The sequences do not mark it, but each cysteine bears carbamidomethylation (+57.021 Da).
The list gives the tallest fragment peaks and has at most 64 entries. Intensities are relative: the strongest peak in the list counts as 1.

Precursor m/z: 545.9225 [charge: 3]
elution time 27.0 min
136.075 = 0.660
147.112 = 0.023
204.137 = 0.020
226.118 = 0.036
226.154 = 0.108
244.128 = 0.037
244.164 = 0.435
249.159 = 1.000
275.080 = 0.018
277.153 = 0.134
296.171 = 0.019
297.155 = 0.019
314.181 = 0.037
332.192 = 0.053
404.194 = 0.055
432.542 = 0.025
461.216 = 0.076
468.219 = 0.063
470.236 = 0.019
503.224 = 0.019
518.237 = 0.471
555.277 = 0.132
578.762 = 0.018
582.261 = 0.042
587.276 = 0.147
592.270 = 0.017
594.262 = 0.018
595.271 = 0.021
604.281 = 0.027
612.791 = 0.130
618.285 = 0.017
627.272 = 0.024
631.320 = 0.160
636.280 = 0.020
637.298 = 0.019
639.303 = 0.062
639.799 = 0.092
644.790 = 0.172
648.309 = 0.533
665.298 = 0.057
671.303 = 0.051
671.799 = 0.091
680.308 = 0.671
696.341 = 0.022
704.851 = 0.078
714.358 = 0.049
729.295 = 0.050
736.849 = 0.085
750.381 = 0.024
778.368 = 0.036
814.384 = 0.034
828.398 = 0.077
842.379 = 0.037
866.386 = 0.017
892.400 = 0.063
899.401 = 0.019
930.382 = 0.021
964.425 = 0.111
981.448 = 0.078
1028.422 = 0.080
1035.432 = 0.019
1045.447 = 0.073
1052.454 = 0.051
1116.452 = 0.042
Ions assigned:
mz,ion
249.159,a2+
680.308,y12++
136.075,Imm-Y
648.309,y12-CH4SO++
518.237,y5+
244.164,y2+
644.790,y11++
631.320,y6+
587.276,y10++
277.153,b2+
555.277,y10-CH4SO++
612.791,y11-CH4SO++
226.154,y2-H2O+
671.799,y12-NH3++
736.849,y13++
1028.422,y9-NH3+
981.448,y9-CH4SO+
704.851,y13-CH4SO++
828.398,y8-CH4SO+
461.216,y4+
1045.447,y9+
468.219,int(ADKH(ox))
892.400,y8+
404.194,y3+
671.303,y12-H2O++
714.358,y7-CH4SO+
244.128,int(DK)
147.112,y1+
636.280,y11-NH3++
503.224,b8++
275.080,int(GGC)
578.762,y10-NH3++
ID: YIADKH(ox)NM(ox)LGGCPK (confidence 0.90)
Theoretical neutral mass: 1634.7545 Da
Precursor mass error: -5.4 ppm
Matched intensity: 84%
Bond coverage: 12 of 13
Protein: Glutathione S-transferase class-mu 26 kDa isozyme (P08515)
Neutral mass: 1634.746 Da
Order taken from the database: N7-M8

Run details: The biological material was derived from Mus musculus. The study asks how the Rac-GEF Tiam1 controls neutrophil adhesion, migration and effector responses. Proteins binding nucleotide-free GST-Rac1-G15A were pulled down from fMLP-stimulated wild type and Tiam1 knockout mouse neutrophils and identified by mass spectrometry. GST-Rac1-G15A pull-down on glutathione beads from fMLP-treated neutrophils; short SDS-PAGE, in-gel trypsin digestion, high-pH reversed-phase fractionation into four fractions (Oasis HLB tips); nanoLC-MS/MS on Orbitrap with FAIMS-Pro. The proteins underwent trypsin digestion. Instrument and fragmentation method: Orbitrap Fusion Lumos, HCD.